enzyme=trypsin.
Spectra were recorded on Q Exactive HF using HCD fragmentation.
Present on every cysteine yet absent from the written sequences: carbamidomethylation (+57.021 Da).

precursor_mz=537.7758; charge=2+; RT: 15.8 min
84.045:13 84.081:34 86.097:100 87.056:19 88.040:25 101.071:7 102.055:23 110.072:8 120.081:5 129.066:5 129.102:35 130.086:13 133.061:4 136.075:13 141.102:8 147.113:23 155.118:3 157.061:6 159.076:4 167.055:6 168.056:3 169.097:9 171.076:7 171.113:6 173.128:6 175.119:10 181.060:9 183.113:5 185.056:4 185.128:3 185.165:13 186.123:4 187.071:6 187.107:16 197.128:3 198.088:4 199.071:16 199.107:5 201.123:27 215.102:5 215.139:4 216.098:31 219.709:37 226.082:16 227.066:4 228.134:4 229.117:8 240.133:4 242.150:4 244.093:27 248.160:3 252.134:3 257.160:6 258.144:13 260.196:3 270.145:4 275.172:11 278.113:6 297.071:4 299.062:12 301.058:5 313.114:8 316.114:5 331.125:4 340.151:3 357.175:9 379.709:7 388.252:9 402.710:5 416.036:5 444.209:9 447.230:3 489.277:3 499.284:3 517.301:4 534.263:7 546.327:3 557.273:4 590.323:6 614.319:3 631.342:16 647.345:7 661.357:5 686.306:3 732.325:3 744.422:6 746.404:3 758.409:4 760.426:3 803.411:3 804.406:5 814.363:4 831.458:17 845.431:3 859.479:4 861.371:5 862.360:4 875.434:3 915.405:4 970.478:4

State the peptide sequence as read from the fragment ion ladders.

With a charge of 2+, the precursor at m/z 537.7758 amounts to 1073.537 Da as a neutral molecule.

The y ions, taken from the C-terminus, build up from water plus a proton (19.018):
y1 147.113: +128.095 = K
y2 275.172: +128.059 = Q
y3 388.252: +113.080 = L/I
y4 517.301: +129.049 = E
y5 631.342: +114.041 = N
y6 744.422: +113.080 = L/I
y7 831.458: +87.036 = S
Remainder from the last y ion to MH+: 243.09 = a gap that could be D + Q, or E + N, or G + W

b ions read from the N-terminal end; the starting point is a proton (1.007):
b2 244.093: +243.086 = a gap that could be D + Q, or E + N, or G + W
b3 331.125: +87.032 = S
b4 444.209: +113.084 = L/I

Together the steps give (243.086 Da)SLNELQK, with each open stretch written as its mass. Read L as L or I.

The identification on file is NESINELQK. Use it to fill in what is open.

The gap of 243.086 is NE, calculated 243.086.
Whole peptide: calculated 1073.535 Da, measured 1073.537.

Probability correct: 99%
Fragment annotation:
- immonium E-18, 84.05
- immonium K-17, 84.08
- immonium L/I, 86.10
- a1, 87.06
- immonium Q, 101.07
- immonium E, 102.06
- y1-18, 129.10
- y1-17, 130.09
- y1, 147.11
- a2, 216.10
- b2-18, 226.08
- b2-17, 227.07
- b2, 244.09
- y2-18, 257.16
- y2-17, 258.14
- y2, 275.17
- b3-18, 313.11
- b3, 331.13
- internal-INE, 357.18
- y3, 388.25
- b4, 444.21
- y4-18, 499.28
- y4, 517.30
- y5-17, 614.32
- y5, 631.34
- y6, 744.42
- y7, 831.46